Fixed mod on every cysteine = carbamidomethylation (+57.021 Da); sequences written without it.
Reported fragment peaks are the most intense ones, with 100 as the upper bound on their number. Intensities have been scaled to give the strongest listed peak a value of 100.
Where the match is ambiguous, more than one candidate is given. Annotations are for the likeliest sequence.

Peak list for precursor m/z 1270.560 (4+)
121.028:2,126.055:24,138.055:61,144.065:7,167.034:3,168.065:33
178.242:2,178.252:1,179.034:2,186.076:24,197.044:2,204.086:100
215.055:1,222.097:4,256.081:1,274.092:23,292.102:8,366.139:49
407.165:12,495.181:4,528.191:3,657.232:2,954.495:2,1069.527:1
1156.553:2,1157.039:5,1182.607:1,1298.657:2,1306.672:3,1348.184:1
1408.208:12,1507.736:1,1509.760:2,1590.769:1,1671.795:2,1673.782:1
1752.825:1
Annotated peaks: -
Peptide call: unknown
Observed mass: 5078.211 Da

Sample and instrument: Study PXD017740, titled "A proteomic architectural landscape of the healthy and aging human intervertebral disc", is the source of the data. Organism of origin: Homo sapiens. Spatial proteomics of human lumbar intervertebral discs from a young and an aged cadaver, sampling 11 locations (outer and inner annulus fibrosus, nucleus pulposus and transition zone) across three disc levels to build a reference proteome and describe age-related changes. Sample conditions: material: intervertebral disc; extract: 4M guanidine hydrochloride extract, tryptic peptides; fraction: high pH reversed-phase fraction 2. Protease for the digest: trypsin. Recorded with HCD fragmentation (instrument: Orbitrap Fusion Lumos).